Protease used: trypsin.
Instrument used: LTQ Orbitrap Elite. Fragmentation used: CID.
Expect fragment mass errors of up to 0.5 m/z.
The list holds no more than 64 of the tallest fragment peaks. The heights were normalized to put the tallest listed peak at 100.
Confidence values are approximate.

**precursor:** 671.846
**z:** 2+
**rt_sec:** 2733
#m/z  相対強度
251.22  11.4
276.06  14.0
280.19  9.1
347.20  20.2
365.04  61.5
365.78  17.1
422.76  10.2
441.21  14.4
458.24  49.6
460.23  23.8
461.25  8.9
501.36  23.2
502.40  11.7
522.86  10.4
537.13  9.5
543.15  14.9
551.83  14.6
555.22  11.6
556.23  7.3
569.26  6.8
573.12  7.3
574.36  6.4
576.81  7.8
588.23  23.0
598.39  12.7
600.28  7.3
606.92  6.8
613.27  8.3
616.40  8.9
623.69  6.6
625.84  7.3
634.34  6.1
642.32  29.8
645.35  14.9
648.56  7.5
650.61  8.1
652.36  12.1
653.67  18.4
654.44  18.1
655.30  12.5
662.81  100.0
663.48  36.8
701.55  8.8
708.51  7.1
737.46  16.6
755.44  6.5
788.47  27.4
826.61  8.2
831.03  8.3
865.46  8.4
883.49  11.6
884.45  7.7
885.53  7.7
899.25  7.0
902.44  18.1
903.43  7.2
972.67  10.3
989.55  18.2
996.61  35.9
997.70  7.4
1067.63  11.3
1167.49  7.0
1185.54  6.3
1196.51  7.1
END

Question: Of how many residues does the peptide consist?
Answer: 12 amino acid residues.

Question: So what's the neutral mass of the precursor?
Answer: With 1.00728 as the proton mass, (m/z − 1.00728) × 2 = 1341.677 Da.

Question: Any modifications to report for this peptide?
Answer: Yes, the peptide bears cyclisation to pyroglutamate on the N-terminus.

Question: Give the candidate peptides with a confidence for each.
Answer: {"(-17.03)-QELSNSLQIAEK": 0.99}

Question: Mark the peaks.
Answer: 276.06 y2 | 347.20 y3 | 441.21 b4 | 460.23 y4 | 461.25 y4 isotope | 551.83 y10²⁺ | 555.22 b5 | 588.23 y5 | 616.40 y11²⁺ | 642.32 b6 | 662.81 p-H2O²⁺ | 701.55 y6 | 755.44 b7 | 788.47 y7 | 865.46 b8-H2O | 883.49 b8 | 885.53 y8-NH3 | 902.44 y8 | 903.43 y8 isotope | 989.55 y9 | 996.61 b9 | 997.70 b9 isotope | 1067.63 b10 | 1196.51 b11

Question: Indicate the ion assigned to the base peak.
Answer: Ion: p-H2O²⁺. m/z: 662.81. Corresponds to the whole peptide after loss of water.

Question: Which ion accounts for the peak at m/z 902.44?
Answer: The peak at m/z 902.44 belongs to y8, i.e. the last 8 residues (NSLQIAEK), charge 1+.

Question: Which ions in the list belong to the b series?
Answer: b4, b5, b6, b7, b8, b9, b10 and b11.

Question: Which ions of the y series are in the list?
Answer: y2, y3, y4, y5, y6, y7, y8, y9, y10 and y11.